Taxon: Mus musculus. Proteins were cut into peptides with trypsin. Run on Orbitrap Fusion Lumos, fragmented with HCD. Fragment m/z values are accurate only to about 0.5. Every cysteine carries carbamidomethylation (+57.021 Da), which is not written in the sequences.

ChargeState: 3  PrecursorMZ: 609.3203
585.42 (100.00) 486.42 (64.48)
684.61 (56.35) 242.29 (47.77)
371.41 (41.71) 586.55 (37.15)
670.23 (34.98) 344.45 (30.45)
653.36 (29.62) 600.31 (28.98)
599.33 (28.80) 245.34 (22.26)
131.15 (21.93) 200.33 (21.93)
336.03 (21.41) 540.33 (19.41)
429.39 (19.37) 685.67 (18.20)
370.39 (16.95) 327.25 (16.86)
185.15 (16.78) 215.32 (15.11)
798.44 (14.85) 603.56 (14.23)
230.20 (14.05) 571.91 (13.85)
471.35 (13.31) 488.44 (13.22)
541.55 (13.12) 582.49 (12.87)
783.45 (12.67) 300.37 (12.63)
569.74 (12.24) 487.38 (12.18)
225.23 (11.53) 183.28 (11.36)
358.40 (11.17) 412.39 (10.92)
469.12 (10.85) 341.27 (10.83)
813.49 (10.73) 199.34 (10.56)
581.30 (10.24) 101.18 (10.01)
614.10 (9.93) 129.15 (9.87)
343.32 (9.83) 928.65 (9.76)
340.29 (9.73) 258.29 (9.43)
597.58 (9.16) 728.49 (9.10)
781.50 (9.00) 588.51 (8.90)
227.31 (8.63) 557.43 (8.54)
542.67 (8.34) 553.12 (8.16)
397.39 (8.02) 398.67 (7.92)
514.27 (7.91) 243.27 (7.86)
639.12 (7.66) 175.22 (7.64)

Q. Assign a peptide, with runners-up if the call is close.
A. EIKDQGAQMEPLLPTR, very likely, 90%

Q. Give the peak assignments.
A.
y(1): 175.22
y(4): 486.42
y(5): 599.33
y(5) 2+: 300.37
y(13) 2+: 728.49
b(3): 371.41
y(2)-H2O: 258.29
y(5)-NH3: 582.49
b(2)-H2O: 225.23
b(6)-H2O: 653.36
a(2): 215.32
a(3): 343.32
precursor-H2O 3+: 603.56
y(4) isotope: 487.38

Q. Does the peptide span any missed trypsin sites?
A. The missed-cleavage count is 1, with no cut after K3.

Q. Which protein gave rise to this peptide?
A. Sodium-driven chloride bicarbonate exchanger (Slc4a10, Q5DTL9), residues 2 to 17.